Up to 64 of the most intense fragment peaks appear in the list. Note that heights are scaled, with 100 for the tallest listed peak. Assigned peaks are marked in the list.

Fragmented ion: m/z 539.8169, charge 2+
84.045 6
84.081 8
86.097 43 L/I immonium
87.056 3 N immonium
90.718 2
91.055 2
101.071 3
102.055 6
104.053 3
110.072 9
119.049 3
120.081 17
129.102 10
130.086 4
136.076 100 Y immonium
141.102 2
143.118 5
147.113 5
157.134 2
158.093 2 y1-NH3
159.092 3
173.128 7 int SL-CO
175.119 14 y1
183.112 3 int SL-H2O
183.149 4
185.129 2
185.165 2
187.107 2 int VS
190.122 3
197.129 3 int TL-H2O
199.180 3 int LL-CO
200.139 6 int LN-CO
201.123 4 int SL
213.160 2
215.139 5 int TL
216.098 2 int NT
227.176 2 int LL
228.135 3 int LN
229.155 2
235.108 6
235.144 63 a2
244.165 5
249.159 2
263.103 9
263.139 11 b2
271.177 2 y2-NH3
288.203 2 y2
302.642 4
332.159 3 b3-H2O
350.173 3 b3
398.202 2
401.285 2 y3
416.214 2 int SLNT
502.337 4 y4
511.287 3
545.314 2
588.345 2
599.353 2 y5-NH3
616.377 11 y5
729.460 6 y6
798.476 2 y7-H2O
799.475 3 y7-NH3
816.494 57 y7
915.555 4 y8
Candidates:
- YVSLNTLLR, 0.99
Mods: none
Elemental formula: C49H83N13O14
Theoretical neutral mass: 1077.6182 Da
Precursor mass error: +0.9 ppm
Backbone bonds with an ion: 8 of 8
Protein match: AP-1 complex subunit gamma (A0A068Y372)
Organism: Echinococcus multilocularis
Stretches of unproven order: none

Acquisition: Material from Echinococcus multilocularis was analysed. The sample: material: metacestode vesicle tissue; method: nanoLC C18, Q Exactive, data-dependent label-free. The proteins underwent trypsin digestion. Method used for fragmentation: HCD.